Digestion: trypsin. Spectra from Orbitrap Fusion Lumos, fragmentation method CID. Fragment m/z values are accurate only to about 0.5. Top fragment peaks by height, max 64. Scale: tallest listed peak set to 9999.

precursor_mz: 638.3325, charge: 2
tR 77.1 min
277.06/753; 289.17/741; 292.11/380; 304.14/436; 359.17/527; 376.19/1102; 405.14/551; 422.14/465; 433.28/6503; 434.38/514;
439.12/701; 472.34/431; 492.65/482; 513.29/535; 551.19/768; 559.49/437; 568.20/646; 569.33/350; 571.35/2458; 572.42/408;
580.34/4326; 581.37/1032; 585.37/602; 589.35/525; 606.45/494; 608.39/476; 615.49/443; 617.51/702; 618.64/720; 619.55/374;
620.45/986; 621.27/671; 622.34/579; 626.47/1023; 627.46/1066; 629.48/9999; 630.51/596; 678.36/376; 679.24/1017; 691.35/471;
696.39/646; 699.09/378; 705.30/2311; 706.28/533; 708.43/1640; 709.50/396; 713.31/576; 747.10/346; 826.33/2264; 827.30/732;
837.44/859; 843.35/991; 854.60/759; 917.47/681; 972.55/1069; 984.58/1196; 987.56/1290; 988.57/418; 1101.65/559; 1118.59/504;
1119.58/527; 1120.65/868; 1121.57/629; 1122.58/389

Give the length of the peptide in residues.
Length: 8 residues.

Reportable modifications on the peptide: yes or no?
Yes. The peptide carries the following: a TMT 6/10/11-plex tag on K8.

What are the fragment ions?
y1 +K[+229.1629] at 376.19 | y2 +G at 433.28 | y3 +F at 580.34 | y4 +Q at 708.43 | y5 +E at 837.44 | y6 +F at 984.58 | b2 +QY at 292.11 | b3 +F at 439.12 | b4 +E at 568.20 | b5 +Q at 696.39 | b6 +F at 843.35 | y1-NH3 at 359.17 | y4-NH3 at 691.35 | b3-NH3 at 422.14 | b4-NH3 at 551.19 | b5-H2O at 678.36 | b5-NH3 at 679.24 | b6-NH3 at 826.33 | p-H2O^2 at 629.48 | y2 iso1 at 434.38 | y3 iso1 at 581.37 | y4 iso1 at 709.50 | b6-NH3 iso1 at 827.30

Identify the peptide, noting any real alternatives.
1) QYFEQFGK[+229.1629], near certain, 99%